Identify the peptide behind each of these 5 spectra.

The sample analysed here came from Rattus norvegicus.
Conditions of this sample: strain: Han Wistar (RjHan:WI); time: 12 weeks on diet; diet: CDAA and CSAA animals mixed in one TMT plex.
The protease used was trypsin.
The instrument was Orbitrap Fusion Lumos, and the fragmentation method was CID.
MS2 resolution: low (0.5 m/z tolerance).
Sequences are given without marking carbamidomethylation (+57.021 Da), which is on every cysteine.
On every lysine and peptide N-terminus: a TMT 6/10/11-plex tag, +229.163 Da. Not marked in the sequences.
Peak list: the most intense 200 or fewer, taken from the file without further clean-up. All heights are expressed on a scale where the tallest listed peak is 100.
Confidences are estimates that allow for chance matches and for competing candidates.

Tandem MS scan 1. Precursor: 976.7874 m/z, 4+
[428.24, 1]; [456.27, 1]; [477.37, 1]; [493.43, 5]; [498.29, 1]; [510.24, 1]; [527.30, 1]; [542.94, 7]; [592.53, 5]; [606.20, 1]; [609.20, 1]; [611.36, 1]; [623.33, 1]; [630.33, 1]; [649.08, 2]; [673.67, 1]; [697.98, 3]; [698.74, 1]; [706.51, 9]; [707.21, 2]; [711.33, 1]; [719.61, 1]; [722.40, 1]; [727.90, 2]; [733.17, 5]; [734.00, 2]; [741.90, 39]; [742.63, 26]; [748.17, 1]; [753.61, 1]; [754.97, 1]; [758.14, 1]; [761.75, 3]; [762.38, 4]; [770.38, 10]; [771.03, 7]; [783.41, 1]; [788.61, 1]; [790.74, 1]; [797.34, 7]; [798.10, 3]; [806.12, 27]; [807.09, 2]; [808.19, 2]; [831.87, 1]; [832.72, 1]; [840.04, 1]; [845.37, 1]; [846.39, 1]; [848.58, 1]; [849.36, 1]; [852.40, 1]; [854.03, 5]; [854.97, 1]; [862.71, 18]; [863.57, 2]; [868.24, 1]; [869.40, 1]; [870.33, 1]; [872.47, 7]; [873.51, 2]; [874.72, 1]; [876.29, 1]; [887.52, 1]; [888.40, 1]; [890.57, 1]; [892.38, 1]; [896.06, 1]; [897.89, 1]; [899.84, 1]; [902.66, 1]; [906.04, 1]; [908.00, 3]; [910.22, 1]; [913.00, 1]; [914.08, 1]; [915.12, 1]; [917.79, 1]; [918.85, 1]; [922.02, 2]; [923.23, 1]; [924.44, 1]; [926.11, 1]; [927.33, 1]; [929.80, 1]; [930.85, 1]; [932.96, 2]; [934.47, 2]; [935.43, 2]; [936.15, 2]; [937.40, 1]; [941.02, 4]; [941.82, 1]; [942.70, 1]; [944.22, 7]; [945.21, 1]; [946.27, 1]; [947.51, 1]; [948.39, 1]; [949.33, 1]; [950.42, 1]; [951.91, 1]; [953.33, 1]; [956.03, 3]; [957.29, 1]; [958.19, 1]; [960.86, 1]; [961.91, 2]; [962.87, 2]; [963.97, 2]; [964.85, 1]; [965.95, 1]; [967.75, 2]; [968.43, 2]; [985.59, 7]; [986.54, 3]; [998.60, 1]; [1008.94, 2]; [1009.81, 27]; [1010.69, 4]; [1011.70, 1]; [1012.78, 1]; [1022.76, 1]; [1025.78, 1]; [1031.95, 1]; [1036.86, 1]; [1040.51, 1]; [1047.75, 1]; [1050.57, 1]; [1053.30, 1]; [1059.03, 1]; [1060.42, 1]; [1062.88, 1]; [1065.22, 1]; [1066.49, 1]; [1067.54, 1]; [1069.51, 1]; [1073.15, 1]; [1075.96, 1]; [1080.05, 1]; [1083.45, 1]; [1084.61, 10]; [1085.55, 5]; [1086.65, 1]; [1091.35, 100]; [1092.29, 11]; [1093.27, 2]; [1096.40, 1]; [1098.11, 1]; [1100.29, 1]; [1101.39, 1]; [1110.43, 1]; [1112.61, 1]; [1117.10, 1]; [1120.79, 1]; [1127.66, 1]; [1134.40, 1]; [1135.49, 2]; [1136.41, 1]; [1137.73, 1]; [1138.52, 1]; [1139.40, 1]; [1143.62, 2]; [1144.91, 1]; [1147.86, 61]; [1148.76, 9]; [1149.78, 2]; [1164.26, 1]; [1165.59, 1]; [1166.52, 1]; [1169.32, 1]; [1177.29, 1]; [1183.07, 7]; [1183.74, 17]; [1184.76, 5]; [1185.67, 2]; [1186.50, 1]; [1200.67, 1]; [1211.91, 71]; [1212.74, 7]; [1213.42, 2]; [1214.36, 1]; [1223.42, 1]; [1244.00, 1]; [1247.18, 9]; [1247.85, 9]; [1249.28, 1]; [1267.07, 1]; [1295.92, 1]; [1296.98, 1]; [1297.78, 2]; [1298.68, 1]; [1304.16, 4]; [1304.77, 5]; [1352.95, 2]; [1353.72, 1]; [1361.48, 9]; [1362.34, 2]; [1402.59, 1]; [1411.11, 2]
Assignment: EVGDIEIVVNNAGAIYPADLLSTKDEEITK (confidence 99%)
Elemental formula: C165[13C]12H290N37[15N]3O57
Precursor mass error: -3.4 ppm
Matched intensity: 59%
Backbone bonds with an ion: 11 of 29
Peak annotations: 706.51 [b11^2+], 741.90 [b12^2+], 770.38 [b13^2+], 806.12 [b14^2+], 862.71 [b15^2+], 872.47 [b6], 873.51 [b6 isotope], 944.22 [b16^2+], 985.59 [b7], 986.54 [b7 isotope], 1009.81 [y14^2+], 1084.61 [b8], 1091.35 [y15^2+], 1147.86 [y16^2+], 1183.74 [b9], 1184.76 [b9 isotope], 1211.91 [y18^2+], 1247.18 [y19^2+], 1304.16 [y20^2+], 1361.48 [y21^2+]

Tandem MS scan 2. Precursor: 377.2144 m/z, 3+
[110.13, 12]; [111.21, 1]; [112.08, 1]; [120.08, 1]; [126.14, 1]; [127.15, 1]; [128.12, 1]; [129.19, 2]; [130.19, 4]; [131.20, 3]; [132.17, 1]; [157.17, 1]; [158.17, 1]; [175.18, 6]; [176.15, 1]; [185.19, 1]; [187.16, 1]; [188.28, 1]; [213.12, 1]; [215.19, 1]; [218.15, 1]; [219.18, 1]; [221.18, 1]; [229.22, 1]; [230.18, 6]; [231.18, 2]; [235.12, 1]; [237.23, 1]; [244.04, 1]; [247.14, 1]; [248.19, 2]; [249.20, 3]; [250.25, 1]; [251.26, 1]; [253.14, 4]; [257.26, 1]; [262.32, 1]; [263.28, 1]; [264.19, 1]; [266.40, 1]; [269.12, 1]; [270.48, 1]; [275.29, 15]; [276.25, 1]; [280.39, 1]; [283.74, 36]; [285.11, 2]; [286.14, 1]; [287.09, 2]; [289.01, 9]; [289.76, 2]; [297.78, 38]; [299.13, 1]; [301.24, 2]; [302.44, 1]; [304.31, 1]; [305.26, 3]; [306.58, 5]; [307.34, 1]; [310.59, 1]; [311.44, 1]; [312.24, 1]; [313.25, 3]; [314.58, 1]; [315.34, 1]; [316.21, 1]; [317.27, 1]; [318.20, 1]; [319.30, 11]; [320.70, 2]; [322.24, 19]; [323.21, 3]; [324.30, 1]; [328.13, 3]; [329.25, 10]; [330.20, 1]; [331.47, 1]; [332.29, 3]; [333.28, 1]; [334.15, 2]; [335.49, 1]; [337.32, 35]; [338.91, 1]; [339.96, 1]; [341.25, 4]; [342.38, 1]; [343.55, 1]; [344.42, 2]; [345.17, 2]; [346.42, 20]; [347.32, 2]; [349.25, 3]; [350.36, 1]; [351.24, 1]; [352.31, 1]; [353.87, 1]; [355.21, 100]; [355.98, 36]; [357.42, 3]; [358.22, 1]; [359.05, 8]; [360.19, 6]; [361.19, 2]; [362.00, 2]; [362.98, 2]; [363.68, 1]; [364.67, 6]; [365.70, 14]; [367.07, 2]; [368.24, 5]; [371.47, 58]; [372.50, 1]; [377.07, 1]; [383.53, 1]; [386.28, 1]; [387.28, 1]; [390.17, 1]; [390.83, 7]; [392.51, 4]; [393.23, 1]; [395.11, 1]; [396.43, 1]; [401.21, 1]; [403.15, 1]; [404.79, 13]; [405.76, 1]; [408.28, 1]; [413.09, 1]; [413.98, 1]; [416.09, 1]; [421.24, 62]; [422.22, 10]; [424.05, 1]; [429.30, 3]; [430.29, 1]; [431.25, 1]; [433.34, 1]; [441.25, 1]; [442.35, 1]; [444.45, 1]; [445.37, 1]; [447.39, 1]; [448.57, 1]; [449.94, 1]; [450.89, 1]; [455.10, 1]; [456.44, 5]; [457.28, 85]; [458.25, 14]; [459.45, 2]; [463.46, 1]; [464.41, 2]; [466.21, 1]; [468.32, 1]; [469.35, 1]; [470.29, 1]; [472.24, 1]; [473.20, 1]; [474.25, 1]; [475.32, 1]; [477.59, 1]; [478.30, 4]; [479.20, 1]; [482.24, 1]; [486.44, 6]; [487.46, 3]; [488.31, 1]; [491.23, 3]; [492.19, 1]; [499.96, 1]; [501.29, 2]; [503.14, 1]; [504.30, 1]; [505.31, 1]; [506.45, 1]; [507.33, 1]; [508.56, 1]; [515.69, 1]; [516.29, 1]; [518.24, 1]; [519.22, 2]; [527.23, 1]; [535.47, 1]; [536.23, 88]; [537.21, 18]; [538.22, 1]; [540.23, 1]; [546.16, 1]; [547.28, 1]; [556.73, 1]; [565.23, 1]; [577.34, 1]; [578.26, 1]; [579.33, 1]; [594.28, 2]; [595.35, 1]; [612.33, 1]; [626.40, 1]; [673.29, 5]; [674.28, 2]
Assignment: VQHDVFR (confidence 99%)
Elemental formula: C48[13C]4H81N14[15N]O13
Precursor mass error: -2.6 ppm
Matched intensity: 63%
Backbone bonds with an ion: 6 of 6
Peak annotations: 110.13 [immonium H], 175.18 [y1], 297.78 [b3^2+], 322.24 [y2], 329.25 [b1], 337.32 [y5^2+], 346.42 [b4-H2O^2+], 355.21 [b4^2+], 371.47 [parent-H2O^3+], 404.79 [b5^2+], 421.24 [y3], 422.22 [y3 isotope], 429.30 [a2], 457.28 [b2], 458.25 [b2 isotope], 478.30 [b6^2+], 536.23 [y4], 537.21 [y4 isotope], 673.29 [y5], 674.28 [y5 isotope]

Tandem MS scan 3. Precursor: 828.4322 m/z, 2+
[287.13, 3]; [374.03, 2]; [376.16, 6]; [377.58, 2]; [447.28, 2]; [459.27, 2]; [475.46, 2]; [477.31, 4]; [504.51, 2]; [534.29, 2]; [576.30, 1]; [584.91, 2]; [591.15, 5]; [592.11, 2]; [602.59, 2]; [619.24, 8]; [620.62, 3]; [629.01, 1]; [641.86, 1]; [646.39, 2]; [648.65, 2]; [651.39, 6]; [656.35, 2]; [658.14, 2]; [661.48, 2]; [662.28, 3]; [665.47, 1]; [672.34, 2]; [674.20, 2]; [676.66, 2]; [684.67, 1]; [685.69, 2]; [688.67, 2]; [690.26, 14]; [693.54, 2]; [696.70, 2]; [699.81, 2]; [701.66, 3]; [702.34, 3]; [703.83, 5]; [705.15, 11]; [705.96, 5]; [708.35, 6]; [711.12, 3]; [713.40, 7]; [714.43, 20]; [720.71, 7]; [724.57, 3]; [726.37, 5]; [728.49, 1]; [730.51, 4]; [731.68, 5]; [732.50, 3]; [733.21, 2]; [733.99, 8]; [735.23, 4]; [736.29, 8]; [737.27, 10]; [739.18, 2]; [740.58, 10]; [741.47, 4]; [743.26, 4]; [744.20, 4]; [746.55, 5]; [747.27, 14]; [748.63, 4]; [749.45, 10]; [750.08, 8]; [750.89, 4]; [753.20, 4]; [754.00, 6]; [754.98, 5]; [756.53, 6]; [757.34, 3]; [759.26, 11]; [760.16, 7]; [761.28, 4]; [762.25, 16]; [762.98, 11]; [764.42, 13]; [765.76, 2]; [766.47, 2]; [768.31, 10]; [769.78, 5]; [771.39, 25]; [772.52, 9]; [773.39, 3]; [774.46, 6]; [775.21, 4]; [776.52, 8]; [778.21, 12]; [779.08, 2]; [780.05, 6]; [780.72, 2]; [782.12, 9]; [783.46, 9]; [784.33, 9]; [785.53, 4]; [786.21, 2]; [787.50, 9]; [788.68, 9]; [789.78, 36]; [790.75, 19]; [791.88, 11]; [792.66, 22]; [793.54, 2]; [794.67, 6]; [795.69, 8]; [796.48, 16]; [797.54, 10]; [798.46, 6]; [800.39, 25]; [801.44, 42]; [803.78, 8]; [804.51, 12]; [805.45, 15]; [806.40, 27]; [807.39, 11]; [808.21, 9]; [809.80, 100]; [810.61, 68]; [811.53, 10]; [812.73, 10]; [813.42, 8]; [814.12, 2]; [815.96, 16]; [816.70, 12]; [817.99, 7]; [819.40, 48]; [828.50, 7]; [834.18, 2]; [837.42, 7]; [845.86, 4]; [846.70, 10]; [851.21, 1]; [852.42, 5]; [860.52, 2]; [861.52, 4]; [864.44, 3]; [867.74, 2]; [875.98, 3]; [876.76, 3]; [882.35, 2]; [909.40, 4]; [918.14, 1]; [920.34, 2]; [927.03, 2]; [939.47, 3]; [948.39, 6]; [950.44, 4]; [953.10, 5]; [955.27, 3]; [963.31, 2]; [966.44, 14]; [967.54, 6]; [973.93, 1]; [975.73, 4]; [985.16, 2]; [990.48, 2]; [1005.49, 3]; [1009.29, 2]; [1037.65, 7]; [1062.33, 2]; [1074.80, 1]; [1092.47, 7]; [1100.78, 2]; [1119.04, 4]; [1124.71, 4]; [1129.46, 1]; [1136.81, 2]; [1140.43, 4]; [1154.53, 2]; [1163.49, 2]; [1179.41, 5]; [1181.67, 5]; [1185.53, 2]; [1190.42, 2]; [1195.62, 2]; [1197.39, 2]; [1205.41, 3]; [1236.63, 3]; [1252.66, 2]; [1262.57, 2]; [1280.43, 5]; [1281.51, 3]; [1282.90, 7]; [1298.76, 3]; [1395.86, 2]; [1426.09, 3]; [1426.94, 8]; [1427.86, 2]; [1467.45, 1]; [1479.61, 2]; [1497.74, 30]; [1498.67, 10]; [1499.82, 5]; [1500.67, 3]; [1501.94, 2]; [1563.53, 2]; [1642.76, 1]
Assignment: GSTGSAGGGSGSSTK (confidence 90%)
Elemental formula: C60[13C]8H116N18[15N]2O27
Precursor mass error: -1.8 ppm
Matched intensity: 14%
Backbone bonds with an ion: 11 of 14
Peak annotations: 287.13 [b1], 376.16 [y1], 447.28 [a3], 477.31 [y2], 619.24 [b5], 651.39 [y4], 662.28 [a6], 690.26 [b6], 708.35 [y5], 747.27 [b7], 804.51 [b8], 819.40 [parent-H2O^2+], 852.42 [y7], 909.40 [y8], 966.44 [y9], 967.54 [y9 isotope], 1005.49 [b11], 1092.47 [b12], 1163.49 [y12-H2O], 1179.41 [b13], 1181.67 [y12], 1280.43 [b14], 1281.51 [b14 isotope]

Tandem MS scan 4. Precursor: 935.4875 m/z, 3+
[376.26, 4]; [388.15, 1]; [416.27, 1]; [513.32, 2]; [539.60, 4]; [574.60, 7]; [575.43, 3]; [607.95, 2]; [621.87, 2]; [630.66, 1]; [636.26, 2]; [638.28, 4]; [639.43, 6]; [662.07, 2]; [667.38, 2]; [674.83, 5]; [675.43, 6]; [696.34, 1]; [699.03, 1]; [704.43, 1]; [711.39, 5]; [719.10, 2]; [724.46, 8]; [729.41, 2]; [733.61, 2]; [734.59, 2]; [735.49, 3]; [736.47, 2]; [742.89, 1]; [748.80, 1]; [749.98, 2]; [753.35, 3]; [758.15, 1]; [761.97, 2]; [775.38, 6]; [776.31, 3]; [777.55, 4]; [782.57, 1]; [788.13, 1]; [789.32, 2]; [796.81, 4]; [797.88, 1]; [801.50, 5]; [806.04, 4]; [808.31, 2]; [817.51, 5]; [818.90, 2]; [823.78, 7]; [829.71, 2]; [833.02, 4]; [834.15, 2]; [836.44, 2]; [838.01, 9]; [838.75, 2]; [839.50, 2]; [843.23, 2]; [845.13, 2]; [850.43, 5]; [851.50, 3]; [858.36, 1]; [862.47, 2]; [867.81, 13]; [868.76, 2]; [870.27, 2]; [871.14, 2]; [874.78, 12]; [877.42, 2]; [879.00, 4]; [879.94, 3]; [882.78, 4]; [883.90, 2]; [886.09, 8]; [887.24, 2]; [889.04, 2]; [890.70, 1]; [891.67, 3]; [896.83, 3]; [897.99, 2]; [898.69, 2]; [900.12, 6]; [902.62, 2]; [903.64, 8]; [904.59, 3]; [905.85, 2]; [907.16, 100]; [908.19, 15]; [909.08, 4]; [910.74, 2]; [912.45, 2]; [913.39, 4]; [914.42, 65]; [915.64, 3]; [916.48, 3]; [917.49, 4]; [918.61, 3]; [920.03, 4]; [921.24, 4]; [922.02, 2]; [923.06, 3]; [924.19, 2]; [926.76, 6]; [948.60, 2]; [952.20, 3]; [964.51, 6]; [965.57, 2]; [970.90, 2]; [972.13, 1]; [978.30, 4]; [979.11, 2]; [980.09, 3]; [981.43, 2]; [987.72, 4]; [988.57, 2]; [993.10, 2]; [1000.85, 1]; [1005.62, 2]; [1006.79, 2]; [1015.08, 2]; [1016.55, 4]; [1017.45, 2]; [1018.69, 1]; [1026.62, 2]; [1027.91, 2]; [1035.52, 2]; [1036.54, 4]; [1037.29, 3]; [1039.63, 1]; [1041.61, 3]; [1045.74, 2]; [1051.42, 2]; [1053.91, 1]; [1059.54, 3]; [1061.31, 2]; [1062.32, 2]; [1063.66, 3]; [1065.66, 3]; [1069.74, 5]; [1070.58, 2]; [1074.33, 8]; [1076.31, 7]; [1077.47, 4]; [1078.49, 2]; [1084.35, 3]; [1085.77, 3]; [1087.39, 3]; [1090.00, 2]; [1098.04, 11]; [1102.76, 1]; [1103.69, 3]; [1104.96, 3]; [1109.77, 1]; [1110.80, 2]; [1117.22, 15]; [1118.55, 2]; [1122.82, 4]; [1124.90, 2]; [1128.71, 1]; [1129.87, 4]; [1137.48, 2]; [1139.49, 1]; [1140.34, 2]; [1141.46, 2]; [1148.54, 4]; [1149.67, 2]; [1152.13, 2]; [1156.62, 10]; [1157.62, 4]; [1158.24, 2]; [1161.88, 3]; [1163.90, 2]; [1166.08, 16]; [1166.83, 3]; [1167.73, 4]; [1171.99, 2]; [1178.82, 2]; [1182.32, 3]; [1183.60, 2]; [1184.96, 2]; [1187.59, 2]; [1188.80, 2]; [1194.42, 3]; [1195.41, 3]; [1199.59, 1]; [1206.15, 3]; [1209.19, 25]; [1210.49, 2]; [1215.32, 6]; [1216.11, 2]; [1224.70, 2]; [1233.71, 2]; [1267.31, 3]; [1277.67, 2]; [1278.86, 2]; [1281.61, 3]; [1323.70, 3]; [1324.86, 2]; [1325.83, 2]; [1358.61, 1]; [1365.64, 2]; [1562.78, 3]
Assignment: ADGYVDNLAEAVDLLLQHM[+15.9949]DK (confidence 90%)
Elemental formula: C117[13C]8H200N28[15N]2O40S
Precursor mass error: -2.2 ppm
Matched intensity: 7%
Backbone bonds with an ion: 9 of 20
Peak annotations: 376.26 [y1], 638.28 [y3], 735.49 [b5], 775.38 [y4], 776.31 [y4 isotope], 850.43 [b6], 851.50 [b6 isotope], 903.64 [y5], 904.59 [y5 isotope], 964.51 [b7], 965.57 [b7 isotope], 1016.55 [y6], 1017.45 [y6 isotope], 1562.78 [b13]

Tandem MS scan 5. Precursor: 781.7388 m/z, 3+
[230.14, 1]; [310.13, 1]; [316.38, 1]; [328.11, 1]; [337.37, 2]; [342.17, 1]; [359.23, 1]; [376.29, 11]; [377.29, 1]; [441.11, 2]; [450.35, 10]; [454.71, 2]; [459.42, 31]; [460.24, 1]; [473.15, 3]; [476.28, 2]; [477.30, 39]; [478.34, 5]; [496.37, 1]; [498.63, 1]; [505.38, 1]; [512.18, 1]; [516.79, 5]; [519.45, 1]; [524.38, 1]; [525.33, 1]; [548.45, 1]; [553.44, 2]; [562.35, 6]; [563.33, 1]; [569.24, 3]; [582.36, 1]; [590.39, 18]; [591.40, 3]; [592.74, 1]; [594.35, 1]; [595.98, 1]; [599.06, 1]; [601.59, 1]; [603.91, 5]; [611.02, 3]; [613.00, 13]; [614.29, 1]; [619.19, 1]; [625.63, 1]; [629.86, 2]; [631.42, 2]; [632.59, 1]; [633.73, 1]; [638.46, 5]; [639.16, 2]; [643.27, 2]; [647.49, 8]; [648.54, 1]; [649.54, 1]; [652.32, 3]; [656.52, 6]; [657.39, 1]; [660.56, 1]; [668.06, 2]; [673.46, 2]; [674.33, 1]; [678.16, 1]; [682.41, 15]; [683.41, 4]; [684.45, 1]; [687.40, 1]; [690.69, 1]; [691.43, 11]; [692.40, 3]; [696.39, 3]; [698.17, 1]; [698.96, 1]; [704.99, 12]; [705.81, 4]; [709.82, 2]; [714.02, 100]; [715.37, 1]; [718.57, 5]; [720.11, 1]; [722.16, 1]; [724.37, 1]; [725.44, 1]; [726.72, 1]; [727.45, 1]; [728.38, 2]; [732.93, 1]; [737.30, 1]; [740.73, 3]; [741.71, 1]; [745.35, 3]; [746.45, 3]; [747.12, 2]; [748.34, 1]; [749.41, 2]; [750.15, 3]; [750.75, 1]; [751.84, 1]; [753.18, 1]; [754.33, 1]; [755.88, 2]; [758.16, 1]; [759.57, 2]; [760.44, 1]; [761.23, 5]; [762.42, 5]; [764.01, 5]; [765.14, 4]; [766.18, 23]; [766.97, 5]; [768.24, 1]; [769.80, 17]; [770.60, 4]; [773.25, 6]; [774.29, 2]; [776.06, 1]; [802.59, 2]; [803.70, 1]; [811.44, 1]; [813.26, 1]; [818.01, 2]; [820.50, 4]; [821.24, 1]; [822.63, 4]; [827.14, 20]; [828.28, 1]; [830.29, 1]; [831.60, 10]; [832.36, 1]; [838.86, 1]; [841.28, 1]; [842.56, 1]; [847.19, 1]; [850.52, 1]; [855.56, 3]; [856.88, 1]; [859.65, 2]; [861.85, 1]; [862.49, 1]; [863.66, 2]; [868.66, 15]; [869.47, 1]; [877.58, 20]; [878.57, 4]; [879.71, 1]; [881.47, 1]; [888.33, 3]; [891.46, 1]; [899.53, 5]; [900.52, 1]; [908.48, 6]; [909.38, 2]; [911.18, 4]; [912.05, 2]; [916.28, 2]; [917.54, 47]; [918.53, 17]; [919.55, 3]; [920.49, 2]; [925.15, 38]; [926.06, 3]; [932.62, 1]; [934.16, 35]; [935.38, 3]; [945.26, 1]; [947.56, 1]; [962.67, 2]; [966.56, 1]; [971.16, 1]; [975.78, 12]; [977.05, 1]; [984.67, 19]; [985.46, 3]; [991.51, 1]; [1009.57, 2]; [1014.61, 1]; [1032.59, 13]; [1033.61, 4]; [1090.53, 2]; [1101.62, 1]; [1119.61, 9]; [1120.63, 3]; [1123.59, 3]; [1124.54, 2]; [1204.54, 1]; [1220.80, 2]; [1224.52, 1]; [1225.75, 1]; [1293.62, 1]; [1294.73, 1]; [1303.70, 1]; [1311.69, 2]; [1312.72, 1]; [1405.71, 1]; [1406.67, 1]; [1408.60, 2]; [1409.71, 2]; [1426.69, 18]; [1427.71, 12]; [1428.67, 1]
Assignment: HSDLPETNTSDPETLTK (confidence 99%)
Elemental formula: C94[13C]8H165N23[15N]2O37
Precursor mass error: -2.6 ppm
Matched intensity: 68%
Backbone bonds with an ion: 13 of 16
Peak annotations: 376.29 [y1], 377.29 [y1 isotope], 459.42 [y6^2+], 477.30 [y2], 478.34 [y2 isotope], 516.79 [y7^2+], 562.35 [b8^2+], 569.24 [b3], 590.39 [y3], 591.40 [y3 isotope], 611.02 [y9^2+], 613.00 [b9^2+], 647.49 [b10-H2O^2+], 656.52 [b10^2+], 668.06 [y10^2+], 673.46 [y4-H2O], 674.33 [y4-H2O isotope], 682.41 [b4], 683.41 [b4 isotope], 691.43 [y4], 692.40 [y4 isotope], 704.99 [b11-H2O^2+], 714.02 [b11^2+], 718.57 [y11^2+], 820.50 [y5], 827.14 [b13^2+], 831.60 [y13^2+], 868.66 [b14-H2O^2+], 877.58 [b14^2+], 899.53 [y6-H2O], 900.52 [y6-H2O isotope], 908.48 [b6], 909.38 [b6 isotope], 917.54 [y6], 918.53 [y6 isotope], 925.15 [b15-H2O^2+], 934.16 [b15^2+], 975.78 [b16-H2O^2+ or b16-NH3^2+], 984.67 [b16^2+], 1032.59 [y7], 1033.61 [y7 isotope], 1119.61 [y8], 1120.63 [y8 isotope], 1123.59 [b8], 1124.54 [b8 isotope], 1426.69 [b11], 1427.71 [b11 isotope]